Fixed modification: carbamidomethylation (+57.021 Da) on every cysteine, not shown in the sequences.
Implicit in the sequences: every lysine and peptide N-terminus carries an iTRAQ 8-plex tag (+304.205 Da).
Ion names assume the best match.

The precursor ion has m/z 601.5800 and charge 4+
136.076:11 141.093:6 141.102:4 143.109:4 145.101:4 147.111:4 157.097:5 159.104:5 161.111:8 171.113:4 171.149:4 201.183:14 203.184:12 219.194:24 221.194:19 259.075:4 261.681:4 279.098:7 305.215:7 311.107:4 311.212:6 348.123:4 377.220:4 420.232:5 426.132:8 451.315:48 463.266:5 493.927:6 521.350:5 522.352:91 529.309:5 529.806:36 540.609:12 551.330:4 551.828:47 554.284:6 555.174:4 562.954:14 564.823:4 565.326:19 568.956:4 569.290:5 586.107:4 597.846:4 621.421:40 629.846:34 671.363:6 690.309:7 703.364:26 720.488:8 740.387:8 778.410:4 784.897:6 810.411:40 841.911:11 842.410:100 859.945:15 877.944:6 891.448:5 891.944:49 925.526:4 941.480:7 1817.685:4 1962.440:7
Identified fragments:
| m/z | ion |
|---|---|
| 451.315 | y1 +K |
| 522.352 | y2 +A |
| 261.681 | y2++ |
| 621.421 | y3 +V |
| 311.212 | y3++ |
| 720.488 | y4 +V |
| 671.363 | y12+++ |
| 529.806 | b4++ |
| 565.326 | b5++ +A |
| 629.846 | b6++ +E |
| 703.364 | b7++ +M(ox) |
| 784.897 | b8++ +Y |
| 842.410 | b9++ +D |
| 891.944 | b10++ +V |
| 941.480 | b11++ +V |
| 171.113 | internal VA |
| 279.098 | internal YD |
| 311.107 | internal M(ox)Y |
| 348.123 | internal AEM(ox) |
| 426.132 | internal M(ox)YD |
| 555.174 | internal EM(ox)YD |
| 136.076 | immonium Y |
| 305.215 | cleaved tag |
ID: SM(ox)SKAEM(ox)YDVVAK
ID confidence: confident
Elemental formula: C83[13C]21H175N24[15N]3O32S2 | Precursor error: -1.9 ppm | Share of listed intensity explained: 59% | Backbone bonds with an ion: 10 of 12 | Stretches of unproven order: M2-K4

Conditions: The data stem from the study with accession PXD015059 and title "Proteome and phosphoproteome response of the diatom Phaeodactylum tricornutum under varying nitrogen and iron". Origin (species): Phaeodactylum tricornutum. MS/MS acquired on LTQ Orbitrap Velos.